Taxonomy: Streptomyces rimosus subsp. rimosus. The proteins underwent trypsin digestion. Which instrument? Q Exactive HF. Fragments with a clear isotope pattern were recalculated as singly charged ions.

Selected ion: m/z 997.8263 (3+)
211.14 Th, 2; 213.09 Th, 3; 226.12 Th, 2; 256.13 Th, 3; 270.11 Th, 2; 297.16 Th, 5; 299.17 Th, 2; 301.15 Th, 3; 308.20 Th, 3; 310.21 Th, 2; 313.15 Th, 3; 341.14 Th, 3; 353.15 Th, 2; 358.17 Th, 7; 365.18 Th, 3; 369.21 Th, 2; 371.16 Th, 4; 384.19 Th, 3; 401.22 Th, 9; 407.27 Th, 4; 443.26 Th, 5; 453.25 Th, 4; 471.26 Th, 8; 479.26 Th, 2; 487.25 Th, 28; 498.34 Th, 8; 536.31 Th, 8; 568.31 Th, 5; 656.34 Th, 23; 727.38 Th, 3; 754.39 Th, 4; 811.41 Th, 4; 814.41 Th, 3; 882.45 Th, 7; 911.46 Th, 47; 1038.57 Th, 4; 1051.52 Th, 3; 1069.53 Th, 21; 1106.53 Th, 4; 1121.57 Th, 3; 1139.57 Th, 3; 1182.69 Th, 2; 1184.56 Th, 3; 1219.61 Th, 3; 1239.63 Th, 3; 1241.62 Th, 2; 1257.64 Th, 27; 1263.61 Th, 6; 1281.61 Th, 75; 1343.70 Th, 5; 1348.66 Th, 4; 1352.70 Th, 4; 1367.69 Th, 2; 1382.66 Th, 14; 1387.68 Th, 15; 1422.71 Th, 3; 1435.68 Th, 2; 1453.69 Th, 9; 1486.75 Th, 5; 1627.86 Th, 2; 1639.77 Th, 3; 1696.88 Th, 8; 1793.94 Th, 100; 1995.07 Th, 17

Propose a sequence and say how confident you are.
TAQGLPAQSLAWGAWATPDGTPSAPSAPER
ID confidence: 99%

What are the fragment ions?
y3 (401.22) | y6 (656.34) | y7 (727.38) | y8 (814.41) | y9 (911.46) | y11 (1069.53) | y12 (1184.56) | y13 (1281.61) | y14 (1382.66) | y15 (1453.69) | y16 (1639.77) | b3 (301.15) | b4 (358.17) | b5 (471.26) | b6 (568.31) | b11 (1038.57) | b14 (1352.70) | y3-NH3 (384.19) | y11-H2O (1051.52) | y13-H2O (1263.61) | y15-H2O (1435.68) | b4-NH3 (341.14) | b5-H2O (453.25) | a5 (443.26) | int LP (211.14) | int PD (213.09) | int PDG (270.11) | int PAQ (297.16) | int QGL (299.17) | int TPDG (371.16)

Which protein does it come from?
Phenolphthiocerol synthesis polyketide synthase type I Pks15/1 (SRIMR7_01755, A0ABY3YSW9), residues 1869 to 1898.

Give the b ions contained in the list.
b3, b4, b5, b6, b11 and b14.